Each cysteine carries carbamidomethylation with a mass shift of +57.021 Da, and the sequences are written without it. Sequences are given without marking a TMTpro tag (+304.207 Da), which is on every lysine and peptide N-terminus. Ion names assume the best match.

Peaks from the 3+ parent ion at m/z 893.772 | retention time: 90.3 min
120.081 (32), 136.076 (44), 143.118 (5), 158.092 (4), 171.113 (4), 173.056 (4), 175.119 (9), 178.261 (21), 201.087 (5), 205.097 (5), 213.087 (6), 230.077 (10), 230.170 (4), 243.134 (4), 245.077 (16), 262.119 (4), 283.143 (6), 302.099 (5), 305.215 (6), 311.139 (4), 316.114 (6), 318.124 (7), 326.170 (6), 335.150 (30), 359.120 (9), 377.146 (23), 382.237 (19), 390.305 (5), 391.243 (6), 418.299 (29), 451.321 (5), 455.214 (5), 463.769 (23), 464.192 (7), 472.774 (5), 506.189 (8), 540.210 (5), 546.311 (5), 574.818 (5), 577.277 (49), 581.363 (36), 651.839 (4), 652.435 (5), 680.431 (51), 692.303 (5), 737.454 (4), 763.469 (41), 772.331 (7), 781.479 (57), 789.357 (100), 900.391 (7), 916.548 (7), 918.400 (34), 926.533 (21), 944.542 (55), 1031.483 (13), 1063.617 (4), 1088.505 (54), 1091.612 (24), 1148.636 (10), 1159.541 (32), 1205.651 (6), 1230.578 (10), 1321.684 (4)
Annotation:
175.119: y1 +R
335.150: y2 +C
464.192: y3 +E
577.277: y4 +L
692.303: y5 +D
789.357: y6 +P
918.400: y7 +E
1031.483: y8 +L
1088.505: y9 +G
1159.541: y10 +A
1230.578: y11 +A
418.299: b1 +L
581.363: b2 +Y
680.431: b3 +V
781.479: b4 +T
944.542: b5 +Y
1091.612: b6 +F
1148.636: b7 +G
1205.651: b8 +G
158.092: y1-NH3
318.124: y2-NH3
772.331: y6-NH3
900.391: y7-H2O
763.469: b4-H2O
926.533: b5-H2O
390.305: a1
652.435: a3
916.548: a5
1063.617: a6
143.118: int. GL-CO
171.113: int. GL
173.056: int. GD
201.087: int. EA
205.097: int. FG
213.087: int. PD
230.077: int. GGD
243.134: int. LE
245.077: int. DE
262.119: int. FGG
283.143: int. YF-CO
302.099: int. GDE
311.139: int. YF
316.114: int. DEA
326.170: int. PDL
359.120: int. GGDE
377.146: int. FGGD
455.214: int. LEPD
120.081: imm. F
136.076: imm. Y
305.215: whole tag
Sequence: LYVTYFGGDEAAGLEPDLECR
Match probability: 99%
Modifications: only the fixed ones
Chemical formula: C113[13C]7H180N26[15N]2O39S
Calculated monoisotopic mass: 2678.2859 Da
Explained intensity: 89%
Bond coverage: 19 of 20
Protein's organism: Mus musculus
Precursor neutral mass: 2678.294 Da
Stretches of unproven order: D9-E10

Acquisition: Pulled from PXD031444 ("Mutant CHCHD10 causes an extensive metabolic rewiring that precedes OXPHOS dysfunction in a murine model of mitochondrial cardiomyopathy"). Sample species: Mus musculus. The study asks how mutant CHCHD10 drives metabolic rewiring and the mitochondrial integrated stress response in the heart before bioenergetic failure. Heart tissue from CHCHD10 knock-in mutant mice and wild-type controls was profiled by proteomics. Sample conditions: material: heart. The protein sample was treated with trypsin for digestion. Acquisition details: instrument Orbitrap Fusion Lumos, fragmentation HCD.